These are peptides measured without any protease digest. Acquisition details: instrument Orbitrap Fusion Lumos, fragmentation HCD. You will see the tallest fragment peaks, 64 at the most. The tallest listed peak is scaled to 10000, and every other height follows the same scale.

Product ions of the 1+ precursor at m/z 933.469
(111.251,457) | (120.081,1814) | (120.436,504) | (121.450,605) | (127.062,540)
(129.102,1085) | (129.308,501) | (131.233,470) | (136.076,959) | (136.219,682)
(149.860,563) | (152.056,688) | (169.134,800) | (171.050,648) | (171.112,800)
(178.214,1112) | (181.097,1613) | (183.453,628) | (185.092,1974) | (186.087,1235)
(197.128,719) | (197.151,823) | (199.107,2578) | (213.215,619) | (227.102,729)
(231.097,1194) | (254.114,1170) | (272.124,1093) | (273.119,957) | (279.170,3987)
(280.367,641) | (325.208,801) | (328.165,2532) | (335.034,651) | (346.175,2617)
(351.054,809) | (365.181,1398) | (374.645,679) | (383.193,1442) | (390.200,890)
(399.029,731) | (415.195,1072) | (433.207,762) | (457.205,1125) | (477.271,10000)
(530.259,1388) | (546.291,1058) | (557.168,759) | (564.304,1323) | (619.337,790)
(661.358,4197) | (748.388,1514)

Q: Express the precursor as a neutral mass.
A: In daltons, 932.462, from (m/z − 1.00728) × 1.

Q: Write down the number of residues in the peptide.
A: Residue count: 9.

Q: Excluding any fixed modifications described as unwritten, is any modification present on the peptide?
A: No modifications to list.

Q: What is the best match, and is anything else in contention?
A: {"GQSPSPTFI": 0.99}

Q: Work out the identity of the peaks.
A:
477.271: y4
661.358: y6
279.170: y2
346.175: int. PTF
328.165: int. PTF-H2O
120.081: Imm-F
748.388: y7
383.193: int. PSPT
530.259: int. PSPTF
564.304: y5
186.087: b2
254.114: int. SPS-H2O
457.205: b5
272.124: int. SPS
546.291: y5-H2O
273.119: b3
433.207: int. SPTF

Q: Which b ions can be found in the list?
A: b2, b3 and b5.

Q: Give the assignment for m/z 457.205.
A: m/z 457.205 is identified as b5, representing the first 5 residues (GQSPS), charge 1+.

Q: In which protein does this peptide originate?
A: Protein Tob2 (TOB2, Q14106), residues 159 to 167.